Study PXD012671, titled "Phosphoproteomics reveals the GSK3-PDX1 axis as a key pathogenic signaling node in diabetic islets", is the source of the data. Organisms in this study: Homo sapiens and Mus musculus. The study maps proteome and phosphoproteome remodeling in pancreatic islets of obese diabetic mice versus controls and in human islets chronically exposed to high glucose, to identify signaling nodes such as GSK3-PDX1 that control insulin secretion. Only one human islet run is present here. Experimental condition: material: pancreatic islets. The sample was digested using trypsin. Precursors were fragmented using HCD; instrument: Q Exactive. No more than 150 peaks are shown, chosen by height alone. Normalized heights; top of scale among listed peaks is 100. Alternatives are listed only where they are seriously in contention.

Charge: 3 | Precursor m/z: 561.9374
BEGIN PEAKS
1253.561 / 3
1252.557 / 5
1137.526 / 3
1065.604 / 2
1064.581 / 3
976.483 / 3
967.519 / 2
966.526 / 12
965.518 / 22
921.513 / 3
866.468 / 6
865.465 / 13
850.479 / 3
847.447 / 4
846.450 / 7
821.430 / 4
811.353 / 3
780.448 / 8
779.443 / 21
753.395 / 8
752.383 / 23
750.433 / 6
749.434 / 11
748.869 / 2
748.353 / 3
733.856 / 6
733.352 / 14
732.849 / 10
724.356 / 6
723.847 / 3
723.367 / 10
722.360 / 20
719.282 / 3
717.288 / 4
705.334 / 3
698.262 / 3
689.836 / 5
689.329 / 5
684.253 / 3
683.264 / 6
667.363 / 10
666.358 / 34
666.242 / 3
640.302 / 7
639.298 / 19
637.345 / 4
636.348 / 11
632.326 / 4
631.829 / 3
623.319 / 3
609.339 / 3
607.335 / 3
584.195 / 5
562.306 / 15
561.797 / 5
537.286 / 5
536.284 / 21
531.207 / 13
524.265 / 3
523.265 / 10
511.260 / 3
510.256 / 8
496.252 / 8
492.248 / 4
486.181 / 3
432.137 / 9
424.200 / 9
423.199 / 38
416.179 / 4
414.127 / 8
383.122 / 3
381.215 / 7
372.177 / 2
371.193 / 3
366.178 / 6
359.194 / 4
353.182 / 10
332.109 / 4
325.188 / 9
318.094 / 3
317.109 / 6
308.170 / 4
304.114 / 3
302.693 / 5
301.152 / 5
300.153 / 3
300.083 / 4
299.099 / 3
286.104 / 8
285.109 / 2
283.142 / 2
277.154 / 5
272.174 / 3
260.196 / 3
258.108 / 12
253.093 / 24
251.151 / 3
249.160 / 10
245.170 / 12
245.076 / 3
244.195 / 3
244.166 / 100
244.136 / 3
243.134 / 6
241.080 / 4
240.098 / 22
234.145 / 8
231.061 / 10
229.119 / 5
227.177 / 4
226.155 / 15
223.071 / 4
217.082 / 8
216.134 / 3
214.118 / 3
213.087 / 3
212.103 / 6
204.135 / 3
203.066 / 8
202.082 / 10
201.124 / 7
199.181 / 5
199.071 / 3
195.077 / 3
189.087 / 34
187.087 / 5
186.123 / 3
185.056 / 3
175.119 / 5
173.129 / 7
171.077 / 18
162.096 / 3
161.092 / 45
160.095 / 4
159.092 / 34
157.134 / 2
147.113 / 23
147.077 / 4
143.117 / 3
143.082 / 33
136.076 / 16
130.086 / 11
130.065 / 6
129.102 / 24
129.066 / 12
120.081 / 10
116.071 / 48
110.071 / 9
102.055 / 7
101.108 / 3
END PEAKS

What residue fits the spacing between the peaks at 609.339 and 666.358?
Measured gap 57.019 versus residue mass 57.021: a match to glycine (G).

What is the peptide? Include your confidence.
#1 STDDSNVWIGLHDPK - 99%

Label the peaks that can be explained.
- imm K, 101.11
- imm H, 110.07
- y1-18, 129.10
- y1-17, 130.09
- y1, 147.11
- imm W, 159.09
- imm W iso1, 160.10
- a2, 161.09
- a2 iso1, 162.10
- b2-18, 171.08
- b2, 189.09
- y2-18, 226.16
- y2, 244.17
- y2 iso1, 245.17
- internal-SNV-18, 283.14
- b3-18, 286.10
- internal-DSN-18, 299.10
- internal-DDS-18, 300.08
- internal-SNV, 301.15
- b3, 304.11
- internal-GLH, 308.17
- internal-DSN, 317.11
- internal-DDS, 318.09
- internal-TDD, 332.11
- y3, 359.19
- internal-LHD, 366.18
- y7-18^2+, 381.22
- internal-DSNV, 416.18
- internal-GLHD, 423.20
- internal-GLHD iso1, 424.20
- internal-DDSN, 432.14
- y4, 496.25
- y5, 609.34
- y6, 666.36
- y6 iso1, 667.36
- b7, 719.28
- y7, 779.44
- y7 iso1, 780.45
- y8, 965.52
- y8 iso1, 966.53
- y9, 1064.58